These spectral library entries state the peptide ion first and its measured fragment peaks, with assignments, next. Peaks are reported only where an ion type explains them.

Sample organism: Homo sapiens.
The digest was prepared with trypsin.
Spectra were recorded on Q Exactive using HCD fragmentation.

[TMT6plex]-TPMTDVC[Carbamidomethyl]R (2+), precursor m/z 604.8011
133.043 4 imm C(cam)
158.092 9 y1-NH3
175.119 31 y1
201.105 3 internal PM-CO
229.100 4 internal PM
230.170 100 intact tag
303.223 30 a1
318.123 21 y2-NH3
331.217 44 b1
335.150 4 y2
417.191 3 y3-NH3
434.217 60 y3
445.176 17 internal PMTD
549.246 3 y4
559.308 9 b3
595.794 3 parent-H2O 2+
650.294 11 y5
775.384 59 b5
781.332 7 y6
861.357 4 y7-NH3
874.457 3 b6
878.384 49 y7
How sure: 99%

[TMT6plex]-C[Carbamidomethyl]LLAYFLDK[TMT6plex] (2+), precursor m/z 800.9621
120.081 7 imm F
136.076 6 imm Y
227.176 2 internal LL
230.170 98 intact tag
235.108 3 internal AY
261.160 1 internal FL
283.144 2 internal YF-CO
311.139 1 internal YF
359.249 3 y1-NH3
362.206 35 a1
376.276 100 y1
382.176 4 internal AYF
390.201 86 b1
474.282 1 y2-NH3
475.291 25 a2
491.303 23 y2
503.286 64 b2
588.374 12 a3
604.387 24 y3
616.370 79 b3
659.410 4 a4
687.407 73 b4
751.456 26 y4
791.954 2 parent-H2O 2+
822.474 11 a5
850.470 44 b5
914.520 26 y5
969.543 8 a6
985.556 34 y6
997.539 17 b6
1098.641 15 y7
1110.620 7 b7
1211.725 12 y8
1225.650 19 b8
How sure: 99%

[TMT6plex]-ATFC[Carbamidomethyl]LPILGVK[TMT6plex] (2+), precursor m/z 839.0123
120.081 8 imm F
133.043 3 imm C(cam)
183.149 12 internal LP-CO
211.144 11 internal LP
230.170 100 intact tag
273.213 17 a1
274.122 3 internal C[Carbamidomethyl]L
301.208 32 b1
324.229 3 internal LPI
374.261 7 a2
376.276 74 y1
381.251 7 internal PILG
402.255 29 b2
475.344 14 y2
521.332 10 a3
532.367 43 y3
549.325 23 b3
645.450 35 y4
681.360 32 a4
709.355 80 b4
758.539 7 y5
794.444 21 a5
822.439 59 b5
855.587 65 y6
919.498 8 b6
968.678 9 y7
1004.586 8 a7
1032.577 15 b7
1128.710 7 y8
1145.666 7 b8
1202.690 10 b9
1275.781 9 y9
1376.824 3 y10
How sure: 99%

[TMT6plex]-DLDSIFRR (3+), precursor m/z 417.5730
120.081 20 imm F
158.093 10 y1-NH3
173.129 31 internal SI-CO
175.119 55 y1
183.113 2 internal SI-H2O
201.124 11 internal SI
229.119 4 internal LD
230.170 18 intact tag
239.648 2 y3 2+
296.190 7 y4 2+
298.140 2 internal LDS-H2O
304.177 4 internal FR
314.194 8 y2-NH3
316.149 3 internal LDS
330.700 4 y5-H2O 2+
339.706 80 y5 2+
345.197 64 b1
430.288 15 a2
453.761 26 y7 2+
458.282 26 b2
461.263 69 y3-NH3
478.290 10 y3
573.308 100 b3
574.346 9 y4-NH3
632.343 7 a4
642.329 8 b4-H2O
660.340 23 b4
661.378 11 y5-NH3
776.405 11 y6-NH3
How sure: 99%

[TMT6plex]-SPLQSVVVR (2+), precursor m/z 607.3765
158.092 10 y1-NH3
175.119 58 y1
230.170 100 intact tag
257.161 7 y2-NH3
274.187 6 y2
289.207 21 a1
317.202 36 b1
339.203 13 internal PLQ
356.229 5 y3-NH3
499.344 5 a3
527.339 14 b3
559.355 6 y5
598.374 7 parent-H2O 2+
655.398 13 b4
687.420 8 y6
724.421 14 b5-H2O
742.430 28 b5
800.498 5 y7
813.506 6 a6
823.488 4 b6-H2O
841.500 24 b6
897.551 54 y8
940.567 14 b7
How sure: 99%

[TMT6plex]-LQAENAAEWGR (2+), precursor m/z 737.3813
158.093 3 y1-NH3
159.092 13 imm W
175.119 13 y1
215.114 3 y2-NH3
230.170 100 intact tag
232.140 3 y2
315.260 12 a1
343.254 15 b1
401.193 3 y3-NH3
418.219 20 y3
471.313 9 b2
542.350 3 b3
643.395 3 a4
671.396 9 b4
728.870 3 parent-NH3 2+
785.437 8 b5
803.382 3 y7
828.477 3 a6
856.473 8 b6
927.512 12 b7
932.426 3 y8
1003.465 10 y9
1028.562 3 a8
1056.545 17 b8
1114.503 3 y10-NH3
1131.523 11 y10
How sure: 90%